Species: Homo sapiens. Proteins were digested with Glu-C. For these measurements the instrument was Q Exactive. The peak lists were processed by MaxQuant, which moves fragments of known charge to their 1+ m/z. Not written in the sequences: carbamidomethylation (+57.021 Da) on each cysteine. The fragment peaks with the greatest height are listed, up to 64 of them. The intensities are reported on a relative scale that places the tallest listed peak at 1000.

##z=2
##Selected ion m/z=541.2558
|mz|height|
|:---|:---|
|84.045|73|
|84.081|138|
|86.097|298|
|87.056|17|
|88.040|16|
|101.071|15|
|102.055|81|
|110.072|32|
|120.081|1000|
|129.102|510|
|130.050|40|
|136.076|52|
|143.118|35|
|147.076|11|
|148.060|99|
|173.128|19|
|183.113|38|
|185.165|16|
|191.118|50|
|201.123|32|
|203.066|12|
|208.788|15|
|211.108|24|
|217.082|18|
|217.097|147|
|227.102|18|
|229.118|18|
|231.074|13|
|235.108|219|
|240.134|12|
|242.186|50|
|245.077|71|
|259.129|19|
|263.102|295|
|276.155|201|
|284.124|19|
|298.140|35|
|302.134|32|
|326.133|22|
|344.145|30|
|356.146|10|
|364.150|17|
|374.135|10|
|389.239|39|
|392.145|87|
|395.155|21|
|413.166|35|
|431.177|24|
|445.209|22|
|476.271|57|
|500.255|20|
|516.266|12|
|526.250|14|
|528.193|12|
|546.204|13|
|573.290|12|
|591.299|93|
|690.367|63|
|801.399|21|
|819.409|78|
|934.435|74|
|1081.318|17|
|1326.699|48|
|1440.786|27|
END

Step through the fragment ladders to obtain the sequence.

Neutral precursor mass: 1080.497 Da, from m/z 541.2558 at charge 2+.

y ions: C-terminus first, starting mass water plus a proton (19.018):
y1 148.060: +129.042 = E
y2 276.155: +128.095 = K
y3 389.239: +113.084 = L/I
y4 476.271: +87.032 = S
y5 591.299: +115.028 = D
y6 690.367: +99.068 = V
y7 819.409: +129.042 = E
Spacing between the final y ion and MH+: 262.10 = maybe D + F, or M + M; order not shown

b fragments, read from the N-terminus, starting with one proton (1.007):
b2 263.102: +262.095 = maybe D + F, or M + M; order not shown
b3 392.145: +129.043 = E

Reading, N- to C-terminus: <262.095>EVDSLKE (unresolved stretches are given as masses). Mass does not tell L from I, so L stands for either.

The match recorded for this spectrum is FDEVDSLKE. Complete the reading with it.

262.095 Da is FD, whose residues add up to 262.095.
Whole peptide: calculated 1080.498 Da, measured 1080.497.

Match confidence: confident, 99%
Labelled peaks: y1 148.060, y2 276.155, y3 389.239, y4 476.271, y5 591.299, y6 690.367, y7 819.409, b2 263.102, b3 392.145, y1-H2O 130.050, y2-NH3 259.129, y5-H2O 573.290, y7-H2O 801.399, b3-H2O 374.135, a2 235.108, a3 364.150, int SL-CO 173.128, int SL-H2O 183.113, int SL 201.123, int DS 203.066, int EV-H2O 211.108, int DE-CO 217.082, int EV 229.118, int LK 242.186, int DE 245.077, int VDS-H2O 284.124, int VDS 302.134, int DEV-H2O 326.133, int DEV 344.145, int EVDS 431.177, immonium E-H2O 84.045, immonium K-NH3 84.081, immonium L/I 86.097, immonium D 88.040, immonium E 102.055, immonium F 120.081